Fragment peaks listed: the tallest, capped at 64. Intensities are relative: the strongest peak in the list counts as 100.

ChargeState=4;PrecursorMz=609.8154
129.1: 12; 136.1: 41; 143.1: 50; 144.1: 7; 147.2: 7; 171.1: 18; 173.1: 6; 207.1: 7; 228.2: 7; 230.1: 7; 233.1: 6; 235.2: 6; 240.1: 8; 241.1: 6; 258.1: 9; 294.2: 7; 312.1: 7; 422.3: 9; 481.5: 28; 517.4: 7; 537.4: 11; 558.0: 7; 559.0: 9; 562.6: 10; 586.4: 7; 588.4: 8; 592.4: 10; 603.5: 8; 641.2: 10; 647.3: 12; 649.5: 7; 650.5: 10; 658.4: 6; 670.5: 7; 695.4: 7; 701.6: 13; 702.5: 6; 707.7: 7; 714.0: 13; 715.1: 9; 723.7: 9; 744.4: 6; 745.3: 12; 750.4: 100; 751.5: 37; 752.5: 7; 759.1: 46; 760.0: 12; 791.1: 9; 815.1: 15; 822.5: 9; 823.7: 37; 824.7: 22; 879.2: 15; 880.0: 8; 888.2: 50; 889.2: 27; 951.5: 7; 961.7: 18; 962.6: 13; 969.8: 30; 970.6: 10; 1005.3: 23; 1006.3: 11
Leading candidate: AVQEAYEEARPLQEATIDKFK (99%)
Chemical formula: C108H170N28O36
Matched intensity: 41%
Backbone bonds with an ion: 14 of 20
Species: Toxoplasma gondii
Neutral mass: 2435.232 Da
Stretches of unproven order: A1-V2, Q3-E4, R10-Q13, A15-T16
Annotated peaks: a2+ = 143.1 | y15++ = 888.2 | y13++ = 759.1 | immonium Y = 136.1 | y14++ = 823.7 | y16++ = 969.8 | y17++ = 1005.3 | b2+ = 171.1 | y15-H2O++ = 879.2 | y1-H2O+ = 129.1 | y4+ = 537.4 | y5+ = 650.5 | y12++ = 723.7 | y7+ = 822.5 | y3+ = 422.3 | y8+ = 951.5 | y1+ = 147.2 | y2+ = 294.2

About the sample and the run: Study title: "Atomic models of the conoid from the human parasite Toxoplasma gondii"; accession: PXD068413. Biological source: Toxoplasma gondii. The sample was digested using trypsin. Tandem mass spectra were obtained on Orbitrap Eclipse. The fragment scans are low resolution (about ±0.5 m/z).